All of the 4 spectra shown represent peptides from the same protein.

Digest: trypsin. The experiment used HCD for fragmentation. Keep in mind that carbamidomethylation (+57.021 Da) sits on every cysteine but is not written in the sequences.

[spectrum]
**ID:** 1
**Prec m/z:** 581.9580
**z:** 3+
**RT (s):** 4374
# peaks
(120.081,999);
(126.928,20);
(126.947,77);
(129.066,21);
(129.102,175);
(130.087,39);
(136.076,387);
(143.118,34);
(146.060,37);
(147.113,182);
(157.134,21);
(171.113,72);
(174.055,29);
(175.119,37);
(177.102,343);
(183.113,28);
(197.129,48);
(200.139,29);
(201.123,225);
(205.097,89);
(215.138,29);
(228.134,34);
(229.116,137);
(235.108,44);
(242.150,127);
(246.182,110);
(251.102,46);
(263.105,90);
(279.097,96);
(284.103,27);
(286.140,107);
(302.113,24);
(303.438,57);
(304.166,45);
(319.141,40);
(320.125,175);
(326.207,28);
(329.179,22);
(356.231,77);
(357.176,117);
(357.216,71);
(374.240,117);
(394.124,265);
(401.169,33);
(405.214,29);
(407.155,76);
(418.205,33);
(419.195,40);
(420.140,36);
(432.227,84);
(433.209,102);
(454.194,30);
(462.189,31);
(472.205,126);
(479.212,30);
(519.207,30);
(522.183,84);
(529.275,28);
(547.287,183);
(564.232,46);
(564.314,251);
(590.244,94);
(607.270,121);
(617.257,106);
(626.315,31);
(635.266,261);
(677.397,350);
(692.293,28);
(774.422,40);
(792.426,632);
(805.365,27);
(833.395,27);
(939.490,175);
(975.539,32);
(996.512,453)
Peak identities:
120.081	immonium F
792.426	y6
996.512	y8
136.076	immonium Y
677.397	y5
177.102	int(GF-CO)
394.124	b3
635.266	b6
564.314	y4
201.123	int(DI-CO)
547.287	y4-NH3
147.113	y1
939.490	y7
129.102	y1-H2O
320.125	int(GFD)
229.116	int(DI)
242.150	int(IGA)
607.270	a6
374.240	y3
357.176	int(DIGA)
246.182	y2
286.140	int(DIG)
617.257	b6-H2O
433.209	int(IGFD)
279.097	b2
263.105	int(FD)
205.097	int(GF)
432.227	int(LW(kyn)Q)
356.231	y3-H2O
171.113	int(IG)
357.216	y3-NH3
564.232	b5
251.102	a2
304.166	int(LW(kyn))
235.108	int(FD-CO)
319.141	int(W(kyn)Q)
419.195	int(DLW(kyn))
774.422	y6-H2O
130.087	y1-NH3
143.118	int(IG-CO)
228.134	int(QV)
401.169	int(DDIG)
418.205	int(W(kyn)QV)
200.139	int(QV-CO)
805.365	b8
129.066	int(GA)
Suggested sequence: YDDIGAIGFDLW(kyn)QVK - fairly high

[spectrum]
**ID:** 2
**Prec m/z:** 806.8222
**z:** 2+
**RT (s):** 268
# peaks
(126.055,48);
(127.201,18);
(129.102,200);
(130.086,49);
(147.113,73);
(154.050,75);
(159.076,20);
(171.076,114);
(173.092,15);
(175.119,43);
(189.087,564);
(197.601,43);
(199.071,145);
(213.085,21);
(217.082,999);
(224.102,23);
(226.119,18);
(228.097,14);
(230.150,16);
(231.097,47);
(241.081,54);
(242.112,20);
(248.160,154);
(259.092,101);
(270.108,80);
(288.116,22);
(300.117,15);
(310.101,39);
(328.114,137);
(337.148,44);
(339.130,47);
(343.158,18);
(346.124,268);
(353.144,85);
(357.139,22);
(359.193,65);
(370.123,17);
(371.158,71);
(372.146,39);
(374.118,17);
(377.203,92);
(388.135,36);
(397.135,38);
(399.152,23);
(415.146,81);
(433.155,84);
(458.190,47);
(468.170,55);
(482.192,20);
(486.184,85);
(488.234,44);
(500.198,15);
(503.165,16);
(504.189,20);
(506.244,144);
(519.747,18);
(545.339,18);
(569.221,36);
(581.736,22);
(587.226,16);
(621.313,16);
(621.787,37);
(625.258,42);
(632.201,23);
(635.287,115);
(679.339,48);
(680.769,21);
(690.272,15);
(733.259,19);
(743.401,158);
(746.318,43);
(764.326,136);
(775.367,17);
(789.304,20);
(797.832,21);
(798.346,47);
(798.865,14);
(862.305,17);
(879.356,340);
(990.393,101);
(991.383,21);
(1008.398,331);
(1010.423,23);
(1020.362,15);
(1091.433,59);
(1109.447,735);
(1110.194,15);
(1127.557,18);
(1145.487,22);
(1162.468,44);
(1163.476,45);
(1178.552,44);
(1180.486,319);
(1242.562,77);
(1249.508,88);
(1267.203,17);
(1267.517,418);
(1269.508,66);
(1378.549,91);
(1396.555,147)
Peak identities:
217.082	b2
1109.447	y9
189.087	a2
1267.517	y11
879.356	y7
1008.398	y8
1180.486	y10
346.124	b3
129.102	y1-H2O
248.160	y2
1396.555	y12
199.071	b2-H2O
506.244	y4
328.114	b3-H2O
764.326	y6
635.287	y5
259.092	int(EE)
990.393	y8-H2O
377.203	y3
1378.549	y12-H2O
1249.508	y11-H2O
486.184	b5-H2O
433.155	b4
415.146	b4-H2O
270.108	int(ESA-H2O)
147.113	y1
359.193	y3-H2O
1091.433	y9-H2O
241.081	int(EE-H2O)
130.086	y1-NH3
231.097	int(TE)
1163.476	y10-H2O 13C
1162.468	y10-H2O
488.234	y4-H2O
746.318	y6-H2O
625.258	y11-H2O++
388.135	int(EEE)
581.736	y10-H2O++
288.116	int(ESA)
213.085	int(TE-H2O)
159.076	int(SA)
504.189	b5
374.118	int(EDE)
370.123	int(EEE-H2O)
230.150	y2-H2O
503.165	int(EDEE)
587.226	b6-H2O
173.092	int(AT)
690.272	y12-NH3++
Suggested sequence: SEESATEDEEEETK - high

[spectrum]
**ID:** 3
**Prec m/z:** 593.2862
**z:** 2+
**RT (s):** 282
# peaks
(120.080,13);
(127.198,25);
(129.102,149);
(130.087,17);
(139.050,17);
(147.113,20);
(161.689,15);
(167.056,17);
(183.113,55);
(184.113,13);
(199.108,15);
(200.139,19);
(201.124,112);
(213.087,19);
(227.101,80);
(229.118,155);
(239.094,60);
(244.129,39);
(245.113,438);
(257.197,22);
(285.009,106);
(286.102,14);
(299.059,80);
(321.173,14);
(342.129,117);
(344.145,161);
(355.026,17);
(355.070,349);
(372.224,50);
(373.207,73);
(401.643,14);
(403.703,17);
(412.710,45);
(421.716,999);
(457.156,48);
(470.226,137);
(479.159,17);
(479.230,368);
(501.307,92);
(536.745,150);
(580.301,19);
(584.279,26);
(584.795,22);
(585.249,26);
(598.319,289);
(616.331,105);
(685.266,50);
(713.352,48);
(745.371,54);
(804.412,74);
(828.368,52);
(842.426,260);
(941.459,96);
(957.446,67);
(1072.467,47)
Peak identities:
421.716	y7++
245.113	y2
479.230	y8++
598.319	y5-H2O
842.426	y7
344.145	b3
229.118	b2
536.745	y9++
470.226	y8-H2O++
342.129	int(DPE)
201.124	a2
616.331	y5
941.459	b8
501.307	y4
227.101	y2-H2O
373.207	y3
957.446	y8
745.371	y6
372.224	int(DKK)
685.266	b6
457.156	int(DDPE)
1072.467	y9
412.710	y7-H2O++
244.129	int(DK)
584.279	precursor-H2O++
257.197	int(KK)
213.087	int(DP)
Suggested sequence: IDDPEDKKPE - high

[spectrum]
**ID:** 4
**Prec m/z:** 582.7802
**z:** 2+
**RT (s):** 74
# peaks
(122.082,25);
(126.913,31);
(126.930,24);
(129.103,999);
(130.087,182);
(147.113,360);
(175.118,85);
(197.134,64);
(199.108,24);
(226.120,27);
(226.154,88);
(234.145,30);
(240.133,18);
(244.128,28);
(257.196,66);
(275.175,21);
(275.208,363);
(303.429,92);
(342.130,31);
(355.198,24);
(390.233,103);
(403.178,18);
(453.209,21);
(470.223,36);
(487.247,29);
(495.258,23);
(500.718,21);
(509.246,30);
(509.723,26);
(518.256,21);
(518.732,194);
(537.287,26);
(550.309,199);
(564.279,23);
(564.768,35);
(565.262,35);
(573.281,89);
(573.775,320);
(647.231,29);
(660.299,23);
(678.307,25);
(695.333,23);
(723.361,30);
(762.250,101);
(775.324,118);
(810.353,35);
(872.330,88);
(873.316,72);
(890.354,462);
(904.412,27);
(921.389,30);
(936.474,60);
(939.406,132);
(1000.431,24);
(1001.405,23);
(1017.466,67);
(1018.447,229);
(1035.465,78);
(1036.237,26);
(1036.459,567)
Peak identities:
129.103	y1-H2O
1036.459	y8
890.354	b7
275.208	y2
147.113	y1
573.775	precursor-H2O++
1018.447	b8
518.732	y8++
130.087	y1-NH3
939.406	y7
775.324	b6
390.233	y3
226.154	b2
873.316	b7-NH3
257.196	y2-H2O
470.223	b4
810.353	y6
342.130	int(PED)
921.389	y7-H2O
647.231	int(PEDW(kyn)D)
487.247	y4-H2O
244.128	y4-H2O++
509.723	b8++
678.307	y5-NH3
1000.431	b8-H2O
355.198	b3
695.333	y5
660.299	b5
500.718	b8-H2O++
Suggested sequence: KPEDW(kyn)DDKK - fairly high

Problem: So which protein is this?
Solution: Calreticulin (CALR, A0A2B4SGP5).

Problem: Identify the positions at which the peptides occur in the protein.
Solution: KPEDWDDKK (87-95), IDDPEDKKPE (97-106), YDDIGAIGFDLWQVK (180-194), SEESATEDEEEETK (295-308).

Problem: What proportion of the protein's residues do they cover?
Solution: Out of 313 residues, 48; that is 15%.